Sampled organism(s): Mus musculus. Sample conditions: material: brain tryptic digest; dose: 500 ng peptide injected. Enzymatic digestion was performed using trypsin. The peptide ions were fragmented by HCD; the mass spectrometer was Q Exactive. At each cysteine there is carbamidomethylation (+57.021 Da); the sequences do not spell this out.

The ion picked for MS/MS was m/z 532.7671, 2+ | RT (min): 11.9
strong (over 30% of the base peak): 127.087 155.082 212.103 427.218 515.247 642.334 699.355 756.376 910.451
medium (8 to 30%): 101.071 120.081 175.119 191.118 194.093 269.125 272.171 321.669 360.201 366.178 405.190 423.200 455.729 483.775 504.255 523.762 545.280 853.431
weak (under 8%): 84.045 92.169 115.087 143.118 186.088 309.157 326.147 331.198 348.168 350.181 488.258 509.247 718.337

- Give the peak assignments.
  175.119 -> y1 +R, 360.201 -> y4 +GGA, 488.258 -> y6 +GA, 545.280 -> y7 +G, 642.334 -> y8 +P, 321.669 -> y8++, 699.355 -> y9 +G, 350.181 -> y9++, 756.376 -> y10 +G, 853.431 -> y11 +P, 427.218 -> y11++, 910.451 -> y12 +G, 455.729 -> y12++, 504.255 -> y13++ +P, 155.082 -> b2 +GP, 212.103 -> b3 +G, 309.157 -> b4 +P, 366.178 -> b5 +G, 423.200 -> b6 +G, 194.093 -> b3-H2O, 348.168 -> b5-H2O, 405.190 -> b6-H2O, 127.087 -> a2, 523.762 -> prec-H2O++, 186.088 -> internal GGA, 269.125 -> internal GPGG

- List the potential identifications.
  GPGPGGPGGAGGAR (prob. 0.99)

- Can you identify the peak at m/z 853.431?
  m/z 853.431 represents y11, namely the last 11 residues (PGGPGGAGGAR), charge 1+.

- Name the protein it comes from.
  Neurogranin (Nrgn, P60761), residues 55 to 68.